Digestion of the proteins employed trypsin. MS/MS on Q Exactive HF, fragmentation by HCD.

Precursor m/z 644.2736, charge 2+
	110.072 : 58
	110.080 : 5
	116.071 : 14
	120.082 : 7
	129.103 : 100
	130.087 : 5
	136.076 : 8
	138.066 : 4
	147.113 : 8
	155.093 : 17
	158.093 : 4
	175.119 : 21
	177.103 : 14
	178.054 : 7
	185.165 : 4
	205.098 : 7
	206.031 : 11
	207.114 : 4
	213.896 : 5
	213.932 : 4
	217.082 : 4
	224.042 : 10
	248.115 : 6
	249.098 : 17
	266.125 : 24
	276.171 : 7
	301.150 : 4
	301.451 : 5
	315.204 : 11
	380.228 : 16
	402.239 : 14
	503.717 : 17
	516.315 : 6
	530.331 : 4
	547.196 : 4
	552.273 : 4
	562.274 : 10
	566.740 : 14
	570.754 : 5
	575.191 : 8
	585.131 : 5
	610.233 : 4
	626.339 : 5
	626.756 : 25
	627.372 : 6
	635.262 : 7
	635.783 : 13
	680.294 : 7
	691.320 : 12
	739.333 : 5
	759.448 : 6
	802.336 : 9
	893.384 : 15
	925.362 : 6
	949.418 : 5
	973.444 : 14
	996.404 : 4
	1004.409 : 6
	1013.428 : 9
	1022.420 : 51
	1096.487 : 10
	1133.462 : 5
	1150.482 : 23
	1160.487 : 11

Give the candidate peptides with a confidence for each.
HQESDEC[Carbamidomethyl]LNR [99%]

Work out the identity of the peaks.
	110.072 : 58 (immonium H)
	110.080 : 5 (none)
	116.071 : 14 (none)
	120.082 : 7 (none)
	129.103 : 100 (none)
	130.087 : 5 (none)
	136.076 : 8 (none)
	138.066 : 4 (none)
	147.113 : 8 (none)
	155.093 : 17 (none)
	158.093 : 4 (y1-17)
	175.119 : 21 (y1)
	177.103 : 14 (none)
	178.054 : 7 (none)
	185.165 : 4 (none)
	205.098 : 7 (none)
	206.031 : 11 (none)
	207.114 : 4 (none)
	213.896 : 5 (none)
	213.932 : 4 (none)
	217.082 : 4 (none)
	224.042 : 10 (none)
	248.115 : 6 (b2-18)
	249.098 : 17 (b2-17)
	266.125 : 24 (b2)
	276.171 : 7 (none)
	301.150 : 4 (none)
	301.451 : 5 (none)
	315.204 : 11 (none)
	380.228 : 16 (none)
	402.239 : 14 (y3)
	503.717 : 17 (none)
	516.315 : 6 (none)
	530.331 : 4 (none)
	547.196 : 4 (none)
	552.273 : 4 (none)
	562.274 : 10 (y4)
	566.740 : 14 (y9-18^2+)
	570.754 : 5 (none)
	575.191 : 8 (none)
	585.131 : 5 (none)
	610.233 : 4 (none)
	626.339 : 5 (none)
	626.756 : 25 (none)
	627.372 : 6 (none)
	635.262 : 7 (precursor-18^2+)
	635.783 : 13 (none)
	680.294 : 7 (none)
	691.320 : 12 (y5)
	739.333 : 5 (none)
	759.448 : 6 (none)
	802.336 : 9 (none)
	893.384 : 15 (y7)
	925.362 : 6 (none)
	949.418 : 5 (none)
	973.444 : 14 (none)
	996.404 : 4 (none)
	1004.409 : 6 (y8-18)
	1013.428 : 9 (none)
	1022.420 : 51 (y8)
	1096.487 : 10 (none)
	1133.462 : 5 (y9-17)
	1150.482 : 23 (y9)
	1160.487 : 11 (none)

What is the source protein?
Glutathione S-transferase LANCL1 (lancl1, Q90ZL2), residues 129 to 138.

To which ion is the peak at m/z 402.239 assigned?
The annotation at m/z 402.239 is y3, which stands for the last 3 residues (LNR), charge 1+.

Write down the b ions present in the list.
b2.